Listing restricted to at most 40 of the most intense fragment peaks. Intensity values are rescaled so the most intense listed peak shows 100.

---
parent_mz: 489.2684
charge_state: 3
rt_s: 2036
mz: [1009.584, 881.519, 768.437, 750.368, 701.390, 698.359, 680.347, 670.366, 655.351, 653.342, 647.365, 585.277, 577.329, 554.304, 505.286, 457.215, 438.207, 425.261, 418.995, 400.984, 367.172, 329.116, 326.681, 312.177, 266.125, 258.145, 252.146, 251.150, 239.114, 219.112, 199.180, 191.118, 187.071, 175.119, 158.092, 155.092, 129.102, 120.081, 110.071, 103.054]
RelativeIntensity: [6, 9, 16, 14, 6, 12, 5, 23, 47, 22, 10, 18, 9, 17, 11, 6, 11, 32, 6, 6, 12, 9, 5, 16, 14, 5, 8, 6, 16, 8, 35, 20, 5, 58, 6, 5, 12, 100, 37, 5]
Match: FATHQIITELHR
Probability: 0.99
Elemental formula: C66H104N20O18
Monoisotopic mass: 1464.7837 Da
Error: -0.3 ppm
Intensity explained: 74%
Bond coverage: 9 of 11
Protein match: NADH dehydrogenase-like protein yjlD (yjlD, A0A0B6APD9)
Position in protein: 38-49
Protein's organism: Priestia megaterium
Precursor neutral mass: 1464.783 Da
Annotation:
120.081  immonium F
175.119  y1
655.351  y5
110.071  immonium H
425.261  y3
670.366  a6
191.118  a2
585.277  b5
554.304  y4
768.437  y6
312.177  y2
239.114  TH internal
266.125  HQ internal
698.359  b6
367.172  THQ internal
438.207  ATHQ internal
881.519  y7
219.112  b2
158.092  y1-NH3
457.215  b4
251.150  LH internal
1009.584  y8
680.347  b6-H2O

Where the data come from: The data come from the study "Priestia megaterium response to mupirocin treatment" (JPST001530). The analysed material came from Priestia megaterium NBRC 15308 = ATCC 14581. Conditions of this sample: strain: NBRC 15308 (ATCC 14581). Digestion protease: trypsin. MS/MS acquired on Q Exactive.